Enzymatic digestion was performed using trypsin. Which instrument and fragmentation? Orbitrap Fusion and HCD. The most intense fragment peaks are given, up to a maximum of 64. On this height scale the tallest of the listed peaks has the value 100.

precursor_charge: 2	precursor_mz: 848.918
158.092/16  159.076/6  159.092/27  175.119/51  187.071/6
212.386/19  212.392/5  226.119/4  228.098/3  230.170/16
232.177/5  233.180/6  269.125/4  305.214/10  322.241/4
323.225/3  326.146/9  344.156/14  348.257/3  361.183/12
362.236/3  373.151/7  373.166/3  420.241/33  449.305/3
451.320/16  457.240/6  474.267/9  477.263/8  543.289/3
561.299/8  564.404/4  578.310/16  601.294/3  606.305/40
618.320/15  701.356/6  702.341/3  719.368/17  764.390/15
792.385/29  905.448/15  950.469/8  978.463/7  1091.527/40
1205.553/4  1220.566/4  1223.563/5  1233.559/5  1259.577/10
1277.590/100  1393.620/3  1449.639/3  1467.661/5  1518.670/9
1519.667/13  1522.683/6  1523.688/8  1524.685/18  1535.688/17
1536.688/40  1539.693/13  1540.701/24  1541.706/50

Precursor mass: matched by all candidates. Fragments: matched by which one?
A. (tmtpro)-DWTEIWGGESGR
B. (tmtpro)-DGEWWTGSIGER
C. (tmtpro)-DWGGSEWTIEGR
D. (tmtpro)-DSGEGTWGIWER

B, namely (tmtpro)-DGEWWTGSIGER.

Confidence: almost certain
Marked peaks:
m/z 158.09: y1-NH3+
m/z 159.08: internal TG
m/z 159.09: Imm-W
m/z 175.12: y1+
m/z 187.07: internal GE
m/z 305.21: whole tag
m/z 344.16: y3-NH3+
m/z 361.18: y3+
m/z 373.15: internal GEW
m/z 373.17: internal WW
m/z 420.24: b1+
m/z 457.24: y4-NH3+
m/z 474.27: y4+
m/z 477.26: b2+
m/z 543.29: y5-H2O+
m/z 561.30: y5+
m/z 578.31: a3+
m/z 601.29: y6-NH3+
m/z 606.31: b3+
m/z 618.32: y6+
m/z 701.36: y7-H2O+
m/z 702.34: y7-NH3+
m/z 719.37: y7+
m/z 764.39: a4+
m/z 792.39: b4+
m/z 905.45: y8+
m/z 950.47: a5+
m/z 978.46: b5+
m/z 1091.53: y9+
m/z 1205.55: b8-H2O+
m/z 1220.57: y10+
m/z 1223.56: b8+
m/z 1259.58: y11-H2O+
m/z 1277.59: y11+